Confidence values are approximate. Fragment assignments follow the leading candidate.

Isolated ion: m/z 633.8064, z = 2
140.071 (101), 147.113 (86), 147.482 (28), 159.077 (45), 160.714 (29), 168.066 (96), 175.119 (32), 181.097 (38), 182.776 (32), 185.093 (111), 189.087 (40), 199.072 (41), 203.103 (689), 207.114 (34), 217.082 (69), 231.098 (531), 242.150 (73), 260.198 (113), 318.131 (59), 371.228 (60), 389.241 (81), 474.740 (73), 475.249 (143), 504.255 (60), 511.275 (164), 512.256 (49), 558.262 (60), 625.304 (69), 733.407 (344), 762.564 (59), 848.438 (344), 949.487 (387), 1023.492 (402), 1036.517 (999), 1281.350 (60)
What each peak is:
y1 147.113
y2 260.198
y3 389.241
y7 733.407
y8 848.438
y9 949.487
y9^2 475.249
y10 1036.517
b2 231.098
b3 318.131
y3-H2O 371.228
a2 203.103
int. ST 189.087
int. ES-H2O 199.072
int. ES 217.082
First choice: TESTDGSSIEIK [99%]
Modified residues: none
Mass error: -0.3 ppm
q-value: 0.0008
Protein's organism: Arabidopsis thaliana
Observed mass: 1265.598 Da
Cleavage: one end was not made by the enzyme

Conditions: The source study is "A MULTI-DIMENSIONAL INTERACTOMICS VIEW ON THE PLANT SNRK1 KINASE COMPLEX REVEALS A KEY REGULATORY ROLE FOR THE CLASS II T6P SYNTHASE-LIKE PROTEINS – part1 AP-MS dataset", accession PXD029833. The biological source of the sample is Arabidopsis thaliana. The sample was digested using trypsin.